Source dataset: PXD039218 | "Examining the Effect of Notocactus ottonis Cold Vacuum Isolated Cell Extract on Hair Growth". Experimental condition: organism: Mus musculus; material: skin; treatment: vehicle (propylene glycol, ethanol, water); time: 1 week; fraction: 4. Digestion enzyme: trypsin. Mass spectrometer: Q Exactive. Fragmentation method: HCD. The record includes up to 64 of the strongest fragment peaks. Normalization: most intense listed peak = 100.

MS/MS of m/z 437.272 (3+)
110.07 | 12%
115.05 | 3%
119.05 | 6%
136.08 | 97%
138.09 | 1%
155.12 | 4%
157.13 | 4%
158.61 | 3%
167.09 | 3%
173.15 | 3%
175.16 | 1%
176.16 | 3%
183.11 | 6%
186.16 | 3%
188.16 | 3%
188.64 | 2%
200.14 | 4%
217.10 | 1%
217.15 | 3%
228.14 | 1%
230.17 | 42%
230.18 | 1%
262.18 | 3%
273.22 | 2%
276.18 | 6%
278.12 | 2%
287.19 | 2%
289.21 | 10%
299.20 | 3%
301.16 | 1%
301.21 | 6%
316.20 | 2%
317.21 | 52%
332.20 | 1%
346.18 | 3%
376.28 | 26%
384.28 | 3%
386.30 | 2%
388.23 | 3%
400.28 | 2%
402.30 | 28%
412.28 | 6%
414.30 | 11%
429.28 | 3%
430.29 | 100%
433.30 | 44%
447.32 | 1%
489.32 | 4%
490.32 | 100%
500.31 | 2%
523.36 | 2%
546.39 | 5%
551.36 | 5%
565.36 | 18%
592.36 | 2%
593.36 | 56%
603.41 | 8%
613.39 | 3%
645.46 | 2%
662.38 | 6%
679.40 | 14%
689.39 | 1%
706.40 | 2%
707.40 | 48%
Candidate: [TMT6plex]-SLYNLGGK[TMT6plex]
Estimated confidence: very high
Elemental formula: C54[13C]8H102N12[15N]2O16
Intensity explained: 83%
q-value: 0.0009
Protein: Keratin, type II cytoskeletal 79 (Krt79, Q8VED5)
Location: 61-68
Order not fixed by the main ion series: none
Ions assigned:
115.05	internal GG
136.08	Y immonium
188.64	y1^2+
200.14	internal NL-CO
217.15	y2^2+
228.14	internal NL
230.17	whole tag
278.12	internal YN
289.21	a1
317.21	b1
376.28	y1
402.30	a2
412.28	b2-H2O
430.29	b2
433.30	y2
490.32	y3
565.36	a3
593.36	b3
603.41	y4
679.40	a4
689.39	b4-H2O
707.40	b4